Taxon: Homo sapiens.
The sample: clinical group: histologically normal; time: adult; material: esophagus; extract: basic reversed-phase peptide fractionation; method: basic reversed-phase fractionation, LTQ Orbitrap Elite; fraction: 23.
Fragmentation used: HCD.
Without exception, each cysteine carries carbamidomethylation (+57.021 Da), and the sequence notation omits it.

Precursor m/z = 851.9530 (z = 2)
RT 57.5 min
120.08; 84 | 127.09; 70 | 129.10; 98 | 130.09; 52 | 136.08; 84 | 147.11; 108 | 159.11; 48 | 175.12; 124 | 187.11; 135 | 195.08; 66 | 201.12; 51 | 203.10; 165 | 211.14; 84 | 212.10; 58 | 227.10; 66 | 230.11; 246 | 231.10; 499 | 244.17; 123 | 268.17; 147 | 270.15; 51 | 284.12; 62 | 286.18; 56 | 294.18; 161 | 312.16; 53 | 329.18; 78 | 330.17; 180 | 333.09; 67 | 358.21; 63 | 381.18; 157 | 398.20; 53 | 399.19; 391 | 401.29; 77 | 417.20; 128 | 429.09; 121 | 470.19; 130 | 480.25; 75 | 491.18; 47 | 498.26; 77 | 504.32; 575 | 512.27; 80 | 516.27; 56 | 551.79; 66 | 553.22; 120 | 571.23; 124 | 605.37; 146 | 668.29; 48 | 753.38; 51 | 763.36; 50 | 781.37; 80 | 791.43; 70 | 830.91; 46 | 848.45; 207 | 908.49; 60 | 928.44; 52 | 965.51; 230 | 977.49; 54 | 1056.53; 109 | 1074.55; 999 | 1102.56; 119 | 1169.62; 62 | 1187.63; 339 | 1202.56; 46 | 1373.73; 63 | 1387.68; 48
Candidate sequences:
  TQ[Deamidated]VSVLPEGGETPLFK 99%
Modifications: deamidation on Q2; Mass error: +5.2 ppm; Intensity explained: 69%; Bonds covered: 12 of 15; Taxon: Homo sapiens; Observed mass: 1701.891 Da; Residues whose order the peaks leave open: T1-Q2, G10-E11, P13-L14
Annotated peaks: 147.11 (y1 +K), 294.18 (y2 +F), 504.32 (y4 +PL), 605.37 (y5 +T), 791.43 (y7 +GE), 848.45 (y8 +G), 977.49 (y9 +E), 1074.55 (y10 +P), 1187.63 (y11 +L), 1373.73 (y13 +SV), 231.10 (b2 +TQ[Deamidated]), 330.17 (b3 +V), 417.20 (b4 +S), 516.27 (b5 +V), 129.10 (y1-H2O), 130.09 (y1-NH3), 480.25 (y9-H2O^2), 1056.53 (y10-H2O), 1169.62 (y11-H2O), 312.16 (b3-H2O), 399.19 (b4-H2O), 498.26 (b5-H2O), 203.10 (a2), 159.11 (internal-VS-CO), 187.11 (internal-VS), 211.14 (internal-LP), 227.10 (internal-PE), 268.17 (internal-VSV-H2O), 284.12 (internal-PEG), 286.18 (internal-VSV), 358.21 (internal-PLF), 470.19 (internal-PEGGE), 571.23 (internal-PEGGET), 120.08 (immonium F)